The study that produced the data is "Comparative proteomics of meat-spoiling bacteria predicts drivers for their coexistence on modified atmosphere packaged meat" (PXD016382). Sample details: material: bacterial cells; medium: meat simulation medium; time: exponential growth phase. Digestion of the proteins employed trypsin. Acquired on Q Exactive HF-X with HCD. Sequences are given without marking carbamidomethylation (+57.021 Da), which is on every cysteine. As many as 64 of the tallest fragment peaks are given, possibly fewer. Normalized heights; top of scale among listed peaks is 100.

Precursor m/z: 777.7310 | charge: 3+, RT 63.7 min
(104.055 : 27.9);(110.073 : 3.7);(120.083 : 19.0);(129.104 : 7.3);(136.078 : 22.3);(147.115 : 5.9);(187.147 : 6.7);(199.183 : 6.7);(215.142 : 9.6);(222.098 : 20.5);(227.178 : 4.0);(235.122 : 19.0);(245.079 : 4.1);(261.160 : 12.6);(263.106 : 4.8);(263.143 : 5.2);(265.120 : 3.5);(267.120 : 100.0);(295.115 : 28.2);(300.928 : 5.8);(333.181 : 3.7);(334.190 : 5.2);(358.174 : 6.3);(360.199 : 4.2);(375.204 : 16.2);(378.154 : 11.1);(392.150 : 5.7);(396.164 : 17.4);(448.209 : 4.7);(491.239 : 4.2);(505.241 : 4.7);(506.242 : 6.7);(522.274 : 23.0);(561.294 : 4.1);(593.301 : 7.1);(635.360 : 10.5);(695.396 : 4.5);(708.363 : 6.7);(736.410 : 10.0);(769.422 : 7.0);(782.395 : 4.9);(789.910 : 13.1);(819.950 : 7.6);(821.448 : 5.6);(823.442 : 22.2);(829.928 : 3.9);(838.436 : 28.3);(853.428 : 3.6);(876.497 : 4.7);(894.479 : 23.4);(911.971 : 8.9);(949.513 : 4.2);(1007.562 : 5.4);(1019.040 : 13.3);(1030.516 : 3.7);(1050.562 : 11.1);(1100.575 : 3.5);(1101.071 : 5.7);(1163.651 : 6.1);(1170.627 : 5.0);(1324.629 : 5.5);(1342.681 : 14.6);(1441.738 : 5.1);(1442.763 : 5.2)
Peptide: MYTLFPHVGDYLASTLFNNK
Assignment confidence: 99%
PTMs: none
Formula: C109H159N25O30S
Explained intensity: 78%
Bond coverage: 18 of 19
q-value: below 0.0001
Protein: Short-chain dehydrogenase (CKN69_07555, A0A2R7ZZL5)
Residues: 248-267
Observed mass: 2330.171 Da
Residues the ladder does not order: G9-D10
Annotation: 267.12 [a2], 838.44 [y15++], 295.12 [b2], 104.06 [imm M], 894.48 [y8], 522.27 [y4], 136.08 [imm Y], 823.44 [y7], 120.08 [imm F], 235.12 [internal PH], 396.16 [b3], 375.20 [y3], 1342.68 [y12], 1019.04 [y18++], 789.91 [y14++], 261.16 [y2], 378.15 [b3-H2O], 635.36 [y5], 736.41 [y6], 215.14 [internal TL], 911.97 [y16++], 129.10 [y1-H2O], 187.15 [internal TL-CO], 506.24 [internal PHVGD], 358.17 [y3-NH3], 147.12 [y1], 1101.07 [y19++ 13C], 1324.63 [b11], 1007.56 [y9], 334.19 [internal PHV], 1441.74 [y13], 1170.63 [y10], 360.20 [y6-NH3++], 491.24 [b4-H2O], 829.93 [y15-NH3++], 110.07 [imm H], 1100.58 [y19++], 265.12 [internal YT]